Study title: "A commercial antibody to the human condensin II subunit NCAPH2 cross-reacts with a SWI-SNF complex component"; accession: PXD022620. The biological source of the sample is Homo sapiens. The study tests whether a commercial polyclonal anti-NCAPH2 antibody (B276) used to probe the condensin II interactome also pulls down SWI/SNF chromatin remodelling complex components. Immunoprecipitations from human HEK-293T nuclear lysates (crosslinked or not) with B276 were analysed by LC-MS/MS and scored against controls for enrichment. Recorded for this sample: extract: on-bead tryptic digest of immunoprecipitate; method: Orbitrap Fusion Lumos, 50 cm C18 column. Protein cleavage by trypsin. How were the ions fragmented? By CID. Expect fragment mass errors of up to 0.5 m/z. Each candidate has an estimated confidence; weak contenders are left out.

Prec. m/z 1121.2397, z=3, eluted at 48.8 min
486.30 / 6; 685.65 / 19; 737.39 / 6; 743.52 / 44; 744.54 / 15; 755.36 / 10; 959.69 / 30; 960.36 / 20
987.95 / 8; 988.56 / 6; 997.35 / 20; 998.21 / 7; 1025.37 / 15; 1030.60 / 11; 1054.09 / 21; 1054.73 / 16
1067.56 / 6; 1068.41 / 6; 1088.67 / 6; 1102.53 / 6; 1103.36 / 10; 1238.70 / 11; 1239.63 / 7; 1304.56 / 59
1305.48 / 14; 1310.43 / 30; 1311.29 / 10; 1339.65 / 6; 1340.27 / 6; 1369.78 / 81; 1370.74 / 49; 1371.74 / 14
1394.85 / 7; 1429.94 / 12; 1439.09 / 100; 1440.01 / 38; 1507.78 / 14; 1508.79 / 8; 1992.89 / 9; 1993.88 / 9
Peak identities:
| m/z | ion |
|---|---|
| 743.52 | y6 |
| 1030.60 | y9 +ATD |
| 1369.78 | y12 +PEL |
| 685.65 | y12^2 |
| 1304.56 | y26^2 |
| 1339.65 | y27^2 +A |
| 1439.09 | y29^2 +PT |
| 1025.37 | y31^3 +PV |
| 1054.09 | y32^3 +S |
| 486.30 | b5 |
| 755.36 | b8 +PTA |
| 1992.89 | b22 |
| 997.35 | b22^2 |
| 1310.43 | b28^2 |
| 1429.94 | y29-18^2 |
| 737.39 | b8-18 |
| 987.95 | b22-18^2 |
| 959.69 | y8 or y29^3 |
| 744.54 | y6 13C |
| 1370.74 | y12 13C |
| 1993.88 | b22 13C |
First choice: SDSPVPTAPTSGGPKPSTASAVPELATDPELEKK (weak, 60%)
Neutral mass: 3360.697 Da